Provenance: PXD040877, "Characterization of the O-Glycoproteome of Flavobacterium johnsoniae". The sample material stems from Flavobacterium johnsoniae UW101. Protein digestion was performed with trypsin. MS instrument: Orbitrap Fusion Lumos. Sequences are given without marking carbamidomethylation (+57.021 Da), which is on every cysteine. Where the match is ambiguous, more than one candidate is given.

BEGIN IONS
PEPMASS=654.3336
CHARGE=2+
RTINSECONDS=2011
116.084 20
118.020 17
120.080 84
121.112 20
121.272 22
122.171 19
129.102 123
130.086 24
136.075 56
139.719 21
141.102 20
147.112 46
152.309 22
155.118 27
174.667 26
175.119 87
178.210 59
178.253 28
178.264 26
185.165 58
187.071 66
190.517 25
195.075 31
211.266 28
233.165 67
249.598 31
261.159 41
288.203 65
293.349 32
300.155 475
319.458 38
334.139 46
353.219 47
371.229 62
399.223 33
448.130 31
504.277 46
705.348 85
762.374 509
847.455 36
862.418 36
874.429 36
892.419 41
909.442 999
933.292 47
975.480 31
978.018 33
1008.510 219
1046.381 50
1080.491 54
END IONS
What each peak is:
- y1, 175.12
- y2, 288.20
- y4, 504.28
- y6, 705.35
- y7, 762.37
- y8, 909.44
- y9, 1008.51
- b2, 187.07
- b3, 300.16
- b4, 399.22
- y8-NH3, 892.42
- a4, 371.23
- imm(F), 120.08
Best match: ADLVFGSNSELR [99%]
Mods: none
Formula: C56H90N16O20
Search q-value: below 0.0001
Species: Flavobacterium johnsoniae